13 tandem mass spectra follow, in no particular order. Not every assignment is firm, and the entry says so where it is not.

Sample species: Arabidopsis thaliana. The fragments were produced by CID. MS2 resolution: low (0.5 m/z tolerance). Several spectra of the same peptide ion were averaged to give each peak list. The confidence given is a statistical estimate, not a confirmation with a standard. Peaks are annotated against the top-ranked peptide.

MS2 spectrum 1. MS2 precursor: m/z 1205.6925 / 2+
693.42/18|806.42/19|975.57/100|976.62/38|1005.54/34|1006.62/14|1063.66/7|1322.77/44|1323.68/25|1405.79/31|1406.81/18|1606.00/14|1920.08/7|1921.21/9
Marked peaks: 975.57 = y6, 1405.79 = y10, 1920.08 = y16, 693.42 = b3, 806.42 = b4, 1005.54 = b7, 1322.77 = b10, 976.62 = y6 iso1, 1006.62 = b7 iso1, 1323.68 = b10 iso1, 1406.81 = y10 iso1, 1921.21 = y16 iso1
Likeliest peptide: [iTRAQ8plex]-WAMLGAAGFIIPEALNK[iTRAQ8plex] 90%
Intensity explained: 94%
Backbone bonds with an ion: 6 of 16
Source protein: Chlorophyll a-b binding protein CP26, chloroplastic (LHCB5, Q9XF89)
Order not shown by the fragments: A2-M3, G5-A7, G8-I10, P12-K17

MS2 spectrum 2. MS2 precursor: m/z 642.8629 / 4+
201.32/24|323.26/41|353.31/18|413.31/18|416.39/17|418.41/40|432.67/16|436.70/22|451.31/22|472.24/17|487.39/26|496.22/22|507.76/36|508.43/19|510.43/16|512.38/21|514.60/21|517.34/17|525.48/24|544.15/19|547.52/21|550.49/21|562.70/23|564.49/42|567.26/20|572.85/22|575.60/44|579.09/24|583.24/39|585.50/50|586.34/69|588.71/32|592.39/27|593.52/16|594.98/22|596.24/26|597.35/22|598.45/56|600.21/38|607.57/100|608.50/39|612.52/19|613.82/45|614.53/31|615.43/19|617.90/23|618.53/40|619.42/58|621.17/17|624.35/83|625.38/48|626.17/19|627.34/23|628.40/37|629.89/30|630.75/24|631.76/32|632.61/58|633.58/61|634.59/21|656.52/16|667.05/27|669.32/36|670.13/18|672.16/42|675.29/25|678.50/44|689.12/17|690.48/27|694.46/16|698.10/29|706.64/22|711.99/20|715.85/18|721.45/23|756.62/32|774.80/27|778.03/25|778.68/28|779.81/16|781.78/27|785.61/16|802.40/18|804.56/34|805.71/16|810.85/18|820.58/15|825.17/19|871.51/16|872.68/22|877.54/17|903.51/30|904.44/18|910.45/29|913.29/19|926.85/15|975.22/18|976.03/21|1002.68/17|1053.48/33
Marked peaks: 416.39 = y3, 802.40 = y7, 1002.68 = y9, 579.09 = y11(2+), 607.57 = y12(2+), 672.16 = y13(2+), 721.45 = y14(2+), 778.03 = y15(2+), 877.54 = y17(2+), 913.29 = y18(2+), 418.41 = b1, 487.39 = a2
Likeliest peptide: [iTRAQ8plex]-IPTQAQAIVEGPGSLAVSELQR 99%
Intensity explained: 13%
Backbone bonds with an ion: 11 of 21
Order not shown by the fragments: P2-Q4, Q6-A7, P12-G13, S14-L15, A16-E19, L20-R22

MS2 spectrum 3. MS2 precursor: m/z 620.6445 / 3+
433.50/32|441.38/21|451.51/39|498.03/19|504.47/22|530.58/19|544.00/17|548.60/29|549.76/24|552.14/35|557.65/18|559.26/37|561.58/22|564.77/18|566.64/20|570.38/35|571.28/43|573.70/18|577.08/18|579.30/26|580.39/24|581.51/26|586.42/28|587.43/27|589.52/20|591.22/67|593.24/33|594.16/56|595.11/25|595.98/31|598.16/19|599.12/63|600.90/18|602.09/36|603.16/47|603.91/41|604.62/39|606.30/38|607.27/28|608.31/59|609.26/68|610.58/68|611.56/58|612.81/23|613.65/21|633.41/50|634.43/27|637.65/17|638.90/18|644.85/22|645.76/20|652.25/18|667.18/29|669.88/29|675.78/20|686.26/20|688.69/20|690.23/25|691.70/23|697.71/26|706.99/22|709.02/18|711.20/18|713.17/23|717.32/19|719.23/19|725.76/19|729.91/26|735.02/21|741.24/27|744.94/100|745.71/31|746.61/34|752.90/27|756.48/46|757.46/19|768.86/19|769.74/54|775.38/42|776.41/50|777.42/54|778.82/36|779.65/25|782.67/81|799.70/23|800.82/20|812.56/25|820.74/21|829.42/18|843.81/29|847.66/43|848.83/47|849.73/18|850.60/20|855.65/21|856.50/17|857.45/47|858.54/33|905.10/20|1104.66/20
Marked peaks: 441.38 = y3, 570.38 = y4, 756.48 = y5, 433.50 = b1, 504.47 = b2, 633.41 = b3, 746.61 = b4, 847.66 = b5, 1104.66 = b7, 843.81 = b11(2+), 634.43 = b3 iso1, 757.46 = y5 iso1
Likeliest peptide: [iTRAQ8plex]-QAELTEQWEHER 90%
Intensity explained: 12%
Backbone bonds with an ion: 9 of 11
Source protein: Chaperone protein ClpB3, chloroplastic (CLPB3, Q9LF37)
Order not shown by the fragments: E6-Q7, H10-E11

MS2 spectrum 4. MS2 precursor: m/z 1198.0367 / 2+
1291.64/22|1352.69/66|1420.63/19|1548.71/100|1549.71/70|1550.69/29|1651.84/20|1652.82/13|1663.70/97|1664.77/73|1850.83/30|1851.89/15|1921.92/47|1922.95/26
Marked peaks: 1548.71 = y12, 1663.70 = y13, 1651.84 = b13, 1549.71 = y12 iso1, 1652.82 = b13 iso1, 1664.77 = y13 iso1
Likeliest peptide: [iTRAQ8plex]-AVAADDEEMDATQYYENR 60% or something else 40%

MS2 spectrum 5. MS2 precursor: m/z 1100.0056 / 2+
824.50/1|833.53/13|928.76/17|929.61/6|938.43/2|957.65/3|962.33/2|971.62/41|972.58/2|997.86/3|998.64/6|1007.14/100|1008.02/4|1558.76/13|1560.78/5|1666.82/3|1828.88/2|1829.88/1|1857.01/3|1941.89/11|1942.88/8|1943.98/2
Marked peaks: 938.43 = b5, 1828.88 = b12, 1941.89 = b13, 1829.88 = b12 iso1, 1942.88 = b13 iso1
Likeliest peptide: [iTRAQ8plex]-QYNLDNM[Oxidation]M[Oxidation]DGFYIAPA 60% or something else 40%

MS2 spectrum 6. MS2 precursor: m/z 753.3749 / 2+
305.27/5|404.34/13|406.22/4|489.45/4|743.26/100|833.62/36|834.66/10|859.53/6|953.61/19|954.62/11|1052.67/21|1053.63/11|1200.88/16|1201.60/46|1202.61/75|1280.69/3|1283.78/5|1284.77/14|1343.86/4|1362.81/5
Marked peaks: 404.34 = b1, 859.53 = b4, 1202.61 = b7
Likeliest peptide: [iTRAQ8plex]-VYYELDDER 90%
Intensity explained: 23%
Backbone bonds with an ion: 3 of 8
Order not shown by the fragments: Y2-E4, L5-D7, E8-R9

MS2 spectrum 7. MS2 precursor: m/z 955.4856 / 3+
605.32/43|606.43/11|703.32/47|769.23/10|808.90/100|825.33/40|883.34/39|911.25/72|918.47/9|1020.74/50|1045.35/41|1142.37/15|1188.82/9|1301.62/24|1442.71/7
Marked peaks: 605.32 = y6, 825.33 = y8, 1045.35 = y10, 1301.62 = y13, 703.32 = b7(2+), 1020.74 = b14(2+), 1142.37 = y11-17, 1442.71 = y15-17, 606.43 = y6 iso1
Likeliest peptide: [iTRAQ8plex]-K[iTRAQ8plex]IYYGTAASAANYGGYGGNSDR 60% or something else 40%

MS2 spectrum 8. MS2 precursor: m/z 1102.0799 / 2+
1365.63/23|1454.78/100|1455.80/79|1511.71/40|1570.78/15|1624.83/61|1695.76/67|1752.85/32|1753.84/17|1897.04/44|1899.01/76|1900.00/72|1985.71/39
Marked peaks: 1454.78 = y11, 1511.71 = b11, 1624.83 = b12, 1695.76 = b13, 1752.85 = b14, 1455.80 = y11 iso1, 1753.84 = b14 iso1
Likeliest peptide: [iTRAQ8plex]-AEEDGVAC[Carbamidomethyl]VEFIAGK[iTRAQ8plex] 90%
Intensity explained: 60%
Backbone bonds with an ion: 5 of 14
Order not shown by the fragments: A1-D4, G5-F11

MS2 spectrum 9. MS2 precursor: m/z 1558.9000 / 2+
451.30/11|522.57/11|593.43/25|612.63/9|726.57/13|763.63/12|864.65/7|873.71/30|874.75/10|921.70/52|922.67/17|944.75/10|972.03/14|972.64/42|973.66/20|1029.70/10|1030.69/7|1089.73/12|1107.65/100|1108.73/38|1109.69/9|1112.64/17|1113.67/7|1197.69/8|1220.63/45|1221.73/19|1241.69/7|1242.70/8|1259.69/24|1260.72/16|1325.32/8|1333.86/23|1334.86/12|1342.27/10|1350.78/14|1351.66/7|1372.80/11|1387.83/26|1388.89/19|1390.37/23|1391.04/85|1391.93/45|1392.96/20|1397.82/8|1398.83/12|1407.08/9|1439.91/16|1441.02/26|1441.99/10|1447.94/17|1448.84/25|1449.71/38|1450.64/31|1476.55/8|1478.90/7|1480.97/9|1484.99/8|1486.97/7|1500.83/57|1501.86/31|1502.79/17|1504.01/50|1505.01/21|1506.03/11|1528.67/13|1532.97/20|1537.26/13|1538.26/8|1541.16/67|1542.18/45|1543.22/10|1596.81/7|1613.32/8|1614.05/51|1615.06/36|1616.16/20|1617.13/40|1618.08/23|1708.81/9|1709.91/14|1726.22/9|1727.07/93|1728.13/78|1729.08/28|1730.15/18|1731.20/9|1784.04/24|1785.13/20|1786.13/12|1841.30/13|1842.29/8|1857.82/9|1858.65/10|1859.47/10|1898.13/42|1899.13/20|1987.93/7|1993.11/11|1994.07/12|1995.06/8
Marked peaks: 451.30 = y1, 522.57 = y2, 593.43 = y3, 763.63 = y5, 864.65 = y6, 921.70 = y7, 1107.65 = y9, 1220.63 = y10, 1333.86 = y11, 1391.04 = y12, 1504.01 = y13, 1617.13 = y14, 612.63 = b3, 726.57 = b4, 873.71 = b5, 972.64 = b6, 1029.70 = b7, 1259.69 = b9, 1387.83 = b10, 1500.83 = b11, 1614.05 = b12, 1727.07 = b13, 1784.04 = b14, 1486.97 = y13-17, 1841.30 = y16-17, 1112.64 = b8-18, 1241.69 = b9-18, 1242.70 = b9-17, 1596.81 = b12-17, 944.75 = a6, 874.75 = b5 iso1, 922.67 = y7 iso1, 973.66 = b6 iso1, 1030.69 = b7 iso1, 1108.73 = y9 iso1, 1221.73 = y10 iso1, 1260.72 = b9 iso1, 1334.86 = y11 iso1, 1388.89 = b10 iso1, 1391.93 = y12 iso1, 1501.86 = b11 iso1, 1505.01 = y13 iso1, 1615.06 = b12 iso1, 1618.08 = y14 iso1, 1728.13 = b13 iso1, 1785.13 = b14 iso1, 1842.29 = y16-17 iso1
Likeliest peptide: [iTRAQ8plex]-LGHNFVGTEQILLGLIGEGTGIAAK[iTRAQ8plex] 99%
Intensity explained: 62%
Backbone bonds with an ion: 19 of 24
Order not shown by the fragments: L1-H3, T8-E9, G17-E18, G21-I22

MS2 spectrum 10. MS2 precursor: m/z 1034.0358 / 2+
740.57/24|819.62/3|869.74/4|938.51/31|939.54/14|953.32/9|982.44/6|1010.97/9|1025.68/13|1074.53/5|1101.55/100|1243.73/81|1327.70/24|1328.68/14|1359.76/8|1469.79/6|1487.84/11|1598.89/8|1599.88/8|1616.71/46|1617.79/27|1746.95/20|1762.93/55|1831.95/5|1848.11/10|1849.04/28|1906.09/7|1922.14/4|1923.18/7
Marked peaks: 740.57 = y4, 869.74 = y5, 1243.73 = y8, 1487.84 = y10, 938.51 = b5, 1101.55 = b6, 1327.70 = b8, 1616.71 = b11, 1469.79 = y10-18, 1598.89 = b11-18, 939.54 = b5 iso1, 1328.68 = b8 iso1
Likeliest peptide: [iTRAQ8plex]-QFEDNYPEFAAK[iTRAQ8plex] 99%
Intensity explained: 62%
Backbone bonds with an ion: 7 of 11
Source protein: Patellin-1 (PATL1, Q56WK6)
Order not shown by the fragments: Q1-F2, E3-D4, F9-A11

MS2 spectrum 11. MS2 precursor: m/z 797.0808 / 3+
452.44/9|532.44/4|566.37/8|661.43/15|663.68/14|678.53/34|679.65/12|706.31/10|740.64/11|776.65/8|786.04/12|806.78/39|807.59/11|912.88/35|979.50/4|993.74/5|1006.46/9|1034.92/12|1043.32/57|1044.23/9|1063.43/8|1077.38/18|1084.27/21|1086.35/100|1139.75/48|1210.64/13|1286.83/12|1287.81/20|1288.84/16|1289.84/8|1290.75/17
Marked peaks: 678.53 = y3, 993.74 = y6, 706.31 = b3, 1006.46 = b6, 1063.43 = b7, 532.44 = b7(2+), 1210.64 = b8, 806.78 = b12(2+), 912.88 = b14(2+), 661.43 = y3-17, 663.68 = b9(2+) or y9(2+), 679.65 = y3 iso1
Likeliest peptide: [iTRAQ8plex]-QLC[Carbamidomethyl]DNAGFDATDVLNK[iTRAQ8plex] 90%
Intensity explained: 33%
Backbone bonds with an ion: 8 of 15
Source protein: T-complex protein 1 subunit eta (CCT7, Q9SF16)
Order not shown by the fragments: Q1-C3, D4-A6, D9-A10, T11-D12, N15-K16

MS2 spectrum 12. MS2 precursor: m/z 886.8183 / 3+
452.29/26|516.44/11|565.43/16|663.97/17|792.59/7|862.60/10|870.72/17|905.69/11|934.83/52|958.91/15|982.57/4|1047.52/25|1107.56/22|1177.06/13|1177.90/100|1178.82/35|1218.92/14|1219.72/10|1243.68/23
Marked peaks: 516.44 = y4, 663.97 = y11(2+), 862.60 = y15(2+), 934.83 = y17(2+), 1047.52 = y19(2+), 452.29 = b1, 565.43 = b2, 958.91 = b15(2+)
Likeliest peptide: [iTRAQ8plex]-FILIGSGNPEEGELRPQ[Deamidated]LLDR 75% or [iTRAQ8plex]-FILIGSGN[Deamidated]PEEGELRPQLLDR 15%
Localization is not certain.

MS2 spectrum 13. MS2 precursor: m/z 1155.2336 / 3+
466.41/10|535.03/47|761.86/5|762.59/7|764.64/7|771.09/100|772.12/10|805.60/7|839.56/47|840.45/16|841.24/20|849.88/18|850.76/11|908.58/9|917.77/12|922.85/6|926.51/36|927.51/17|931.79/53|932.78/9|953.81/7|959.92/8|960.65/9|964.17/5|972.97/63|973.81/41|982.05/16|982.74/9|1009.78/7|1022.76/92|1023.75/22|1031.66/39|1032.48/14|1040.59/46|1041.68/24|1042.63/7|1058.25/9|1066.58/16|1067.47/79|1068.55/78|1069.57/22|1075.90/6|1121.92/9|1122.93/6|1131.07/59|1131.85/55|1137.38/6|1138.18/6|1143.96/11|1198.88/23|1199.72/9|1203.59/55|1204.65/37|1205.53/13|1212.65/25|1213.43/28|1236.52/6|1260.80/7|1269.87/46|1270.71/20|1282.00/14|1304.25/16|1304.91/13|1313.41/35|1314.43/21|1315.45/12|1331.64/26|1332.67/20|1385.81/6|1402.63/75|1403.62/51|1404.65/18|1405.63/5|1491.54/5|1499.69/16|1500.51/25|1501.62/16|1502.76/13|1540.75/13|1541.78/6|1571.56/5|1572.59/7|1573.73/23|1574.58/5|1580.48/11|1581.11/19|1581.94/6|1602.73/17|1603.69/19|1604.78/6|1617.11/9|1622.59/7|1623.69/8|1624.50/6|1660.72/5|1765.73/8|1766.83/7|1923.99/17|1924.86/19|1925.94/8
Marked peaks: 466.41 = y4, 839.56 = y7, 926.51 = y8, 1040.59 = y9, 1203.59 = y10, 1331.64 = y11, 1402.63 = y12, 1602.73 = y14, 1765.73 = y15, 1923.99 = y17, 1198.88 = y23(2+), 535.03 = b4(2+), 1540.75 = b10, 771.09 = b10(2+), 849.88 = b12(2+), 931.79 = b13(2+), 982.05 = b14(2+), 1031.66 = b15(2+), 1067.47 = b16(2+), 1131.07 = b17(2+), 1212.65 = b18(2+), 1269.87 = b19(2+), 1313.41 = b20(2+), 1499.69 = b23(2+), 1573.73 = b24(2+), 1617.11 = b25(2+), 1022.76 = b15-18(2+), 1058.25 = b16-18(2+), 1260.80 = b19-18(2+), 1304.25 = b20-18(2+), 840.45 = y7 iso1, 927.51 = y8 iso1, 1041.68 = y9 iso1, 1204.65 = y10 iso1, 1332.67 = y11 iso1, 1403.62 = y12 iso1, 1541.78 = b10 iso1, 1603.69 = y14 iso1, 1766.83 = y15 iso1, 1924.86 = y17 iso1
Likeliest peptide: [iTRAQ8plex]-SK[iTRAQ8plex]EDGGVGSDSAYTVAQYNSPFEFSGR 99%
Intensity explained: 61%
Backbone bonds with an ion: 14 of 26
Order not shown by the fragments: S1-D4, G5-D10, S11-A12, P21-E23, G26-R27